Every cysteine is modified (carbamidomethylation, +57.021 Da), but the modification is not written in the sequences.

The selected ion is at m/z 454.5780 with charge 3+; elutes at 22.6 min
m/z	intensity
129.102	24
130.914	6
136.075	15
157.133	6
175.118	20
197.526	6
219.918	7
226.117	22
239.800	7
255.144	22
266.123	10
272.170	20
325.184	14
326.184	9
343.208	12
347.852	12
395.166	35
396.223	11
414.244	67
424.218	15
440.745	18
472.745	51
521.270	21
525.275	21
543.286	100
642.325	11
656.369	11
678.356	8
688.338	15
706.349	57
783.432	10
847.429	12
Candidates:
#1 AGHEPTLIEAAPR (0.99)
Modified residues: none | Elemental formula: C59H96N18O19 | Precursor error: +1.7 ppm | Bonds covered: 8 of 12 | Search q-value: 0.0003 | Protein: Monooxygenase (MSMEG_1980, A0QTV6) | Residues: 22-34 | Measured neutral mass: 1360.712 Da
Assignments: 175.118: y1 | 255.144: y2-NH3 | 266.123: b3 | 272.170: y2 | 326.184: y3-NH3 | 343.208: y3 | 395.166: b4 | 414.244: y4 | 525.275: y5-H2O | 543.286: y5 | 656.369: y6 | 678.356: a7 | 688.338: b7-H2O | 706.349: b7

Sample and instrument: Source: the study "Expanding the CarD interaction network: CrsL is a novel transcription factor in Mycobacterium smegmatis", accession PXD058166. The origin of the sample is Mycolicibacterium smegmatis. The sample: material: cells; genotype: wild type (untagged); time: stationary phase (24 h); medium: Middlebrook 7H9 with 0.2% glycerol and 0.05% Tween 80; extract: anti-FLAG immunoprecipitation eluate. For digestion, trypsin was used. MS instrument: Orbitrap Fusion Lumos | fragmentation: HCD.